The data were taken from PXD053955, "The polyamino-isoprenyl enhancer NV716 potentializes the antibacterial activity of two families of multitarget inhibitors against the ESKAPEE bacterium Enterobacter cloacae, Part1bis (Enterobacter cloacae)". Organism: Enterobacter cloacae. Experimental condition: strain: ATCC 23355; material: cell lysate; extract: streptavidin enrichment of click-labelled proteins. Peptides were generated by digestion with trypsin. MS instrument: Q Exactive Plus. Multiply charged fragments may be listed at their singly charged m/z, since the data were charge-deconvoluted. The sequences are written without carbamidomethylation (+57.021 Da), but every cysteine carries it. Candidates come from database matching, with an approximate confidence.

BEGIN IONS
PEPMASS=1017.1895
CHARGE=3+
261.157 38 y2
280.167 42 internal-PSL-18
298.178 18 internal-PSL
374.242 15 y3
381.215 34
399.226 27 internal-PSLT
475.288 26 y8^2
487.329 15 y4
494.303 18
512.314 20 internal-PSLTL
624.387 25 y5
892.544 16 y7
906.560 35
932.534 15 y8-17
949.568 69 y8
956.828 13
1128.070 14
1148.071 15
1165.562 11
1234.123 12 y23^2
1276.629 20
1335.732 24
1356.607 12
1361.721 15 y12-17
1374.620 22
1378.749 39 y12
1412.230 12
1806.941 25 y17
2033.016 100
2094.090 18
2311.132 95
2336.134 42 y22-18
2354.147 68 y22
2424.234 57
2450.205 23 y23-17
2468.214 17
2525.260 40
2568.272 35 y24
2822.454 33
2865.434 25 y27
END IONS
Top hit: LAPSLTLGCGSWGGNSISENVGPK(carb)HLINK, possible, 40%
Measured neutral mass: 3048.547 Da